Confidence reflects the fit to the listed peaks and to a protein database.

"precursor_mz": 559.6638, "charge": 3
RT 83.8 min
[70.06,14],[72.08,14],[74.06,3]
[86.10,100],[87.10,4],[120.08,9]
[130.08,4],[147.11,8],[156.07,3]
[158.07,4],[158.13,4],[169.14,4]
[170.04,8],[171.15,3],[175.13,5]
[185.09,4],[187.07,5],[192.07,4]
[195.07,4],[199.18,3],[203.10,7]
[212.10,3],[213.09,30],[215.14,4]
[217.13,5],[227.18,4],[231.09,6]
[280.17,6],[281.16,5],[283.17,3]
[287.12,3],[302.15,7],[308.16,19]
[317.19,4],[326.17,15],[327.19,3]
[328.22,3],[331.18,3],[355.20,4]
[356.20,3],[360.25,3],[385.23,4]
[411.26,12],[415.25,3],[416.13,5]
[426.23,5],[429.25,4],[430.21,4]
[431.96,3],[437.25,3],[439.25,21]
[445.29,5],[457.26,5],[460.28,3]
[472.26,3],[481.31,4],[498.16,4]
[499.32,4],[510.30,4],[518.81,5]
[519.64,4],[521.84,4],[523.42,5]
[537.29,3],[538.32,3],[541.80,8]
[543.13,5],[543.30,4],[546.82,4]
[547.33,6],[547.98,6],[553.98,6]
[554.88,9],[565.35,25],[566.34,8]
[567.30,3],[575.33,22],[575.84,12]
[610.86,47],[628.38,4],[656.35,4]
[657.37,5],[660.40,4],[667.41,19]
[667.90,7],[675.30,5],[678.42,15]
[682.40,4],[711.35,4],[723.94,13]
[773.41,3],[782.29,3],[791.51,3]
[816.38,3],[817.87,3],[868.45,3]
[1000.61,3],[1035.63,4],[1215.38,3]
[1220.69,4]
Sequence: ETLIAGGPFILPLAHK, probability 0.99
Mass error: +2.1 ppm
Bond coverage: 11 of 15
Measured neutral mass: 1675.970 Da
Order taken from the database: E1-T2, P8-F9, P12-L13, A14-H15
Labelled peaks:
70.06,Imm-P
86.10,Imm-L/I
87.10,Imm-L/I 13C
120.08,Imm-F
130.08,y(1)-NH3
147.11,y(1)
199.18,internal LI-CO
203.10,a(2)
213.09,b(2)-H2O
227.18,internal LI
231.09,b(2)
283.17,y(5)++
302.15,internal GPF
326.17,b(3)-H2O
328.22,internal TLI
355.20,y(3)
439.25,b(4)-H2O
457.26,b(4)
510.30,b(5)-H2O
538.32,y(10)-NH3++
546.82,y(10)++
553.98,precursor-NH3+++
565.35,y(5)
567.30,b(6)-H2O
575.33,y(11)++
610.86,y(12)++
667.41,y(13)++
678.42,y(6)
723.94,y(14)++
791.51,y(7)
868.45,b(9)-H2O
1035.63,y(9)
1220.69,y(12)

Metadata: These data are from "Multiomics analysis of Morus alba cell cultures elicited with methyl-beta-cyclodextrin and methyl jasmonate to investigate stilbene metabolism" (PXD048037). Material from Morus alba was analysed. The sample: material: suspension culture cells; extract: total protein, phenol extraction, tryptic digest; time: 72 h. The peptides result from digestion with trypsin. Instrument: 6550 iFunnel Q-TOF LC/MS; fragmentation: CID.